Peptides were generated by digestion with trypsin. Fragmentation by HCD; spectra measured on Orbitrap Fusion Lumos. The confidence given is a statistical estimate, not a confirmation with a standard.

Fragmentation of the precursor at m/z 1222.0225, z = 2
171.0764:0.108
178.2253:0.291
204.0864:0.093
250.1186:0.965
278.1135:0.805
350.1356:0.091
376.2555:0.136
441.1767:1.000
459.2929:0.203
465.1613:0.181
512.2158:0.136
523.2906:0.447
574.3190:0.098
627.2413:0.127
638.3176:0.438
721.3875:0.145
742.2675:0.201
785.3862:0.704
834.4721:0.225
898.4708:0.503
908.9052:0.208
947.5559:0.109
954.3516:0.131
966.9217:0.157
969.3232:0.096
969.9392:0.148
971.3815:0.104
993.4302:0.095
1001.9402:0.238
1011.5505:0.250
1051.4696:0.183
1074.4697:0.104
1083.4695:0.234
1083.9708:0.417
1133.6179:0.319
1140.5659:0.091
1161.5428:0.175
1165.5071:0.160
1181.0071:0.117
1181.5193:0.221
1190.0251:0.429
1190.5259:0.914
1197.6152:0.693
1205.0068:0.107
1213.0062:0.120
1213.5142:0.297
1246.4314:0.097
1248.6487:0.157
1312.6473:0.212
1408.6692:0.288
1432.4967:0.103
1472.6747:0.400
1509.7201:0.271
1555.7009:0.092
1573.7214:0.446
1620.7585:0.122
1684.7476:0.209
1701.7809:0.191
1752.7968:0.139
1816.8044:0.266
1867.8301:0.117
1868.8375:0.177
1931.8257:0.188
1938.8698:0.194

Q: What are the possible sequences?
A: NYYADN[Deamidated]QTC[Carbamidomethyl]DGELLFN[Deamidated]M[Oxidation]TKK
Assignment confidence: 99%
Close rivals: none found

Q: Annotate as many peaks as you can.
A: 250.1186: a2; 278.1135: b2; 350.1356: int(YAD); 376.2555: y3; 441.1767: b3; 459.2929: y4-CH4SO; 465.1613: int(YADN[Deamidated]); 512.2158: b4; 523.2906: y4; 574.3190: y5-CH4SO; 627.2413: b5; 638.3176: y5; 721.3875: y6-CH4SO; 742.2675: b6; 785.3862: y6; 834.4721: y7-CH4SO; 898.4708: y7; 908.9052: y15++; 947.5559: y8-CH4SO; 954.3516: b8-NH3; 969.9392: y17-CH4SO++; 971.3815: b8; 993.4302: y17-NH3++; 1001.9402: y17++; 1011.5505: y8; 1051.4696: y18-CH4SO++; 1074.4697: y18-H2O++; 1083.4695: y18++; 1083.9708: y18++ M+1; 1133.6179: y10-CH4SO; 1190.0251: precursor-CH4SO++; 1190.5259: precursor-CH4SO++ M+1; 1197.6152: y10; 1213.5142: precursor-NH3++; 1246.4314: b10; 1248.6487: y11-CH4SO; 1312.6473: y11; 1408.6692: y12-CH4SO; 1432.4967: b12; 1472.6747: y12; 1509.7201: y13-CH4SO; 1555.7009: y13-H2O; 1573.7214: y13; 1684.7476: y14-NH3; 1701.7809: y14; 1816.8044: y15; 1867.8301: y16-CH4SO; 1868.8375: y16-CH4SO M+1; 1931.8257: y16; 1938.8698: y17-CH4SO

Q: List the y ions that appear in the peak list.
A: y3, y4, y5, y6, y7, y8, y10, y11, y12, y13, y14, y15, y16, y17 and y18.